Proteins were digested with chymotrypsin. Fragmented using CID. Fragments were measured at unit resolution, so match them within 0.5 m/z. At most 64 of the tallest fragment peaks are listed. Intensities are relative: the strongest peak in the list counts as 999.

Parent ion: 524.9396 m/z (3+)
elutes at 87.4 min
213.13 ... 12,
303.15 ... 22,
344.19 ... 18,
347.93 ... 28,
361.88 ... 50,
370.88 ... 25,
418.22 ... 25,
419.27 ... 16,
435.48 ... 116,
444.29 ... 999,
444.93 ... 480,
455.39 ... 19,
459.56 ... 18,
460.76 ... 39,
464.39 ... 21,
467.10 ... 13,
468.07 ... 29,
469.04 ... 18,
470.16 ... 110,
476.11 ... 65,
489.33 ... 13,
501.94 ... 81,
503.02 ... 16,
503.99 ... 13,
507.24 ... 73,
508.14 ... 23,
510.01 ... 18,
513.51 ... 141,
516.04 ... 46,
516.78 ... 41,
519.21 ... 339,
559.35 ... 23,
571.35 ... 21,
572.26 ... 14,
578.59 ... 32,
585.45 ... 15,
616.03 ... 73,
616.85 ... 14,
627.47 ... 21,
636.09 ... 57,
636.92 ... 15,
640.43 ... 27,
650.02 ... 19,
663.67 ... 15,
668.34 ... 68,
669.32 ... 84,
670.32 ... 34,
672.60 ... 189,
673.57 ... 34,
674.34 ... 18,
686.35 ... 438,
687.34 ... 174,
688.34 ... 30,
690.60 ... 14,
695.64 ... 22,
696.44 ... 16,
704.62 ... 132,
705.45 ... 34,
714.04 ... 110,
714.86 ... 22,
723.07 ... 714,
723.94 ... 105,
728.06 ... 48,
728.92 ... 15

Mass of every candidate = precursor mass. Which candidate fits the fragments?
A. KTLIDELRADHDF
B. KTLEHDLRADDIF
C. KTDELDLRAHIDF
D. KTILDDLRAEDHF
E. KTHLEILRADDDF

Candidate D.

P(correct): 0.99
Peak annotations: 303.15 [y2 +HF], 418.22 [y3 +D], 444.29 [y7++], 501.94 [y8++ +D], 559.35 [y9++ +D], 616.03 [y10++ +L], 672.60 [y11++ +I], 723.07 [y12++ +T], 571.35 [b5], 686.35 [b6 +D], 704.62 [b12++], 435.48 [y7-H2O++], 714.04 [y12-H2O++], 669.32 [b6-NH3], 470.16 [b12+++ or b8-NH3++], 519.21 [prec-H2O+++], 670.32 [b6-NH3 M+1], 687.34 [b6 M+1]